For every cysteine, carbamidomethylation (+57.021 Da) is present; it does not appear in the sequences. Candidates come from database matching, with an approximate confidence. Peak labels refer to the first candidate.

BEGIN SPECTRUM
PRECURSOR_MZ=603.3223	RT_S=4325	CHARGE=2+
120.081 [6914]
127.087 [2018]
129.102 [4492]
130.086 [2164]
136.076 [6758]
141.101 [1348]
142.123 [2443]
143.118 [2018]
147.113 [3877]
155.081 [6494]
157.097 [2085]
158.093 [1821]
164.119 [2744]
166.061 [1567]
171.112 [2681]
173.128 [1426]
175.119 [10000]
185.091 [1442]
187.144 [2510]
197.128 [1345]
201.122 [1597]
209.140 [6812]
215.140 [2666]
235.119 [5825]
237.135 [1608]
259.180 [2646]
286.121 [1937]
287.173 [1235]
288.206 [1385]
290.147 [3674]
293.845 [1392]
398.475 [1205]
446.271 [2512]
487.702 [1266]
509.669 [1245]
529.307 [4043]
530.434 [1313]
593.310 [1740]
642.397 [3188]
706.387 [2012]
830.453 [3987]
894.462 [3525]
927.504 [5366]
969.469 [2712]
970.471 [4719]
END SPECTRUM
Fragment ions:
158.093 → y1-NH3
175.119 → y1
187.144 → a2
197.128 → b2-H2O
215.140 → b2
286.121 → PGM internal
288.206 → y2
446.271 → y4
529.307 → y5-CH4SO
593.310 → y5
642.397 → y6-CH4SO
706.387 → y6
830.453 → y8-CH4SO
894.462 → y8
Proposed peptide: ITPGMLM[Oxidation]ASLR (confidence 99%)
Modifications: oxidation on M7; Precursor mass error: -0.6 ppm; Backbone bonds with an ion: 7 of 10; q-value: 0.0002; From protein: Dihydroxy-acid dehydratase (ilvD, B4F1U3); Position in protein: 125-135; Taxon: Proteus mirabilis

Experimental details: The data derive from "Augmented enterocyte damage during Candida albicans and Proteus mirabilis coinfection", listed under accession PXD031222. Species listed for the study: Candida albicans and Proteus mirabilis HI4320. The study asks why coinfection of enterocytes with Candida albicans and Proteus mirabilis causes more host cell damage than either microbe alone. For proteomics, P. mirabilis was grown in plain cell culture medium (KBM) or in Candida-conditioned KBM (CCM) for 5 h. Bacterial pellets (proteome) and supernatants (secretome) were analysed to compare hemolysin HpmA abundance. Pellets were bead-beaten in SDS lysis buffer; supernatants were concentrated on C4 SPE. Proteins were reduced, alkylated, acetone-precipitated and digested with trypsin/LysC. Nano-LC on a 50 cm C18 column, positive ESI, Q Exactive HF data-dependent Top15 HCD, label-free. For digestion, trypsin was used. Instrument: Q Exactive HF.